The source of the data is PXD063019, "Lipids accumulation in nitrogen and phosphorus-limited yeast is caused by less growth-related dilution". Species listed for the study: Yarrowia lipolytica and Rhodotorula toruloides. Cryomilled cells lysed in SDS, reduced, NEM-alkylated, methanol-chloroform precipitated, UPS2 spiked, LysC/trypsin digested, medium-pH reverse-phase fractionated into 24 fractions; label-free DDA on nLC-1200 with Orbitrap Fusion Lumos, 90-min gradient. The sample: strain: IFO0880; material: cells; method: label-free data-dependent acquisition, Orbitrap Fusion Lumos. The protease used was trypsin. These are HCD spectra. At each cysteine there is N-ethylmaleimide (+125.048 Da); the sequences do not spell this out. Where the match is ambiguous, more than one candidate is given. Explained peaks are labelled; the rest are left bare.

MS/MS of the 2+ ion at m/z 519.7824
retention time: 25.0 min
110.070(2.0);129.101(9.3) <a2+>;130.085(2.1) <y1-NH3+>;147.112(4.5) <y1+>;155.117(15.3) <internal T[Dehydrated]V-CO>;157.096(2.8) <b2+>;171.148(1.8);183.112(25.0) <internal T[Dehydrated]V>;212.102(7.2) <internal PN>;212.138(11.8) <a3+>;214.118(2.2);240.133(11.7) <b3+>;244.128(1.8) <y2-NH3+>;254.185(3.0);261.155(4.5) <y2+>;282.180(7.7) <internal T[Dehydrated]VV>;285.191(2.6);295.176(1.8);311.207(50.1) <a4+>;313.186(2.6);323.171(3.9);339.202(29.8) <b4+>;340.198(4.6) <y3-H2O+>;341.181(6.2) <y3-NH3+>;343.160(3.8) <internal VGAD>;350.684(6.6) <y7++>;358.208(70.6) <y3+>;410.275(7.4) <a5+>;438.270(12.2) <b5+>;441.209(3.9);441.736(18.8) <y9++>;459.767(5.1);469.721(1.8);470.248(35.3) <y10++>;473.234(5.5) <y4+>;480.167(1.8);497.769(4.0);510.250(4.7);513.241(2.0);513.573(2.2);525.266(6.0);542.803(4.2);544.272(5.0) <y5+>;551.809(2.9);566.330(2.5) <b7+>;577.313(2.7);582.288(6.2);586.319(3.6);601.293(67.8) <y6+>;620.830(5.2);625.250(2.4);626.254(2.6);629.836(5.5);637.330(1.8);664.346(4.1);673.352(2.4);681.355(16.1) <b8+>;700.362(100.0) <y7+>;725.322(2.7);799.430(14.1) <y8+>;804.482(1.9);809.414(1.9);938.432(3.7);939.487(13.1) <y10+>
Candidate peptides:
1. VGT[Dehydrated]VVGADPNK - 90%
Elemental formula: C45H75N13O15; Calculated monoisotopic mass: 1037.5506 Da; Intensity explained: 84%; Backbone bonds with an ion: 10 of 10; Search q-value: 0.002; Neutral mass: 1037.550 Da; Order not shown by the fragments: none